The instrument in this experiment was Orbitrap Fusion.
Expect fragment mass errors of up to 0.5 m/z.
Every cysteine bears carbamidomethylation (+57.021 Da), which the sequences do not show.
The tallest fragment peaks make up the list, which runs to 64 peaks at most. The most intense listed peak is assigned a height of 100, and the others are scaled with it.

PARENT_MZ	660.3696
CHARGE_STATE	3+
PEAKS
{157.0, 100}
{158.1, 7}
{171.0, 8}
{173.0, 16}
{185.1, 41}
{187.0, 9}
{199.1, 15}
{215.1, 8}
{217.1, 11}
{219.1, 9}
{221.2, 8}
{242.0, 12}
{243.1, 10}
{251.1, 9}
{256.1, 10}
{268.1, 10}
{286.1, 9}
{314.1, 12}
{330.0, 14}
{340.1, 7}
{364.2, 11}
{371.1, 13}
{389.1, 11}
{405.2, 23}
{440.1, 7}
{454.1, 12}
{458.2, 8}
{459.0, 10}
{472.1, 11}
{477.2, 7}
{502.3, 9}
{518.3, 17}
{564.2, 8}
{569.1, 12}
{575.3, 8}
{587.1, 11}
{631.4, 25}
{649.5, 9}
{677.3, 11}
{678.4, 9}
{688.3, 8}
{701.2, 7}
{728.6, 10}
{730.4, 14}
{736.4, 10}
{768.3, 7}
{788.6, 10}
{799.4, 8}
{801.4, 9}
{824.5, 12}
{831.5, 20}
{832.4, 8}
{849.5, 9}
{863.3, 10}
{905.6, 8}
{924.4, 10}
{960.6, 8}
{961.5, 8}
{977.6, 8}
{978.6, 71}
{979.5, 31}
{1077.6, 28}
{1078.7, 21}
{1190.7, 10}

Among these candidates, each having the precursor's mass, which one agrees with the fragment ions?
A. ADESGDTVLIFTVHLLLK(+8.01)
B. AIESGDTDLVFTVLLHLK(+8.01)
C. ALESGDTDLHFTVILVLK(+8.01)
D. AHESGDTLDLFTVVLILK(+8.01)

Choose B, AIESGDTDLVFTVLLHLK(+8.01). Totals of matched b and y ions: 9 for A, 12 for B, 6 for C and 2 for D.

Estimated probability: 99%
Fragment assignments:
157.0 → a2
185.1 → b2
251.1 → y2-NH3
268.1 → y2
286.1 → a3
314.1 → b3
405.2 → y3
440.1 → b5-H2O
458.2 → b5
518.3 → y4
631.4 → y5
730.4 → y6
824.5 → y15-H2O++
831.5 → y7
832.4 → y7 isotope
960.6 → y8-H2O
978.6 → y8
979.5 → y8 isotope
1077.6 → y9
1078.7 → y9 isotope
1190.7 → y10